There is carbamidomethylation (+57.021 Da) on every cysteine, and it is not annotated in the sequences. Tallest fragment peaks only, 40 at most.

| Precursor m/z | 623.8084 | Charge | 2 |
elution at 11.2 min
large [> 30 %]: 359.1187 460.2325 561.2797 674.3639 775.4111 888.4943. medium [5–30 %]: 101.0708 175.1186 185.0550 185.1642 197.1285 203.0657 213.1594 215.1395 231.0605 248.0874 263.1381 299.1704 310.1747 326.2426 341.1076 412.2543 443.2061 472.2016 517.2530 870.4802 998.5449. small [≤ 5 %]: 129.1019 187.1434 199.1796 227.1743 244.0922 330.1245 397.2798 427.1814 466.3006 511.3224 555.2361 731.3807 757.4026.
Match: DDQLTLTPMGR
Reliability: 0.99
Mods: none
Molecular formula: C51H87N15O19S
Precursor mass error: -0.1 ppm
Backbone bonds with an ion: 7 of 10
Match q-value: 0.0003
Order not shown by the fragments: P8-G10
Marked peaks:
775.4111 y7
460.2325 y4
674.3639 y6
561.2797 y5
888.4943 y8
359.1187 b3
231.0605 b2
101.0708 imm(Q)
443.2061 y4-NH3
203.0657 a2
197.1285 int LT-H2O
175.1186 y1
341.1076 b3-H2O
870.4802 y8-H2O
215.1395 int LT
998.5449 y9-H2O
472.2016 b4
757.4026 y7-H2O
187.1434 int LT-CO
555.2361 b5-H2O
244.0922 int DQ

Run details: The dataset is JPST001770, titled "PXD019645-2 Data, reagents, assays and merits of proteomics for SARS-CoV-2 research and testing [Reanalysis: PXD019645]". Enzyme: trypsin. Instrument: Orbitrap Fusion Lumos.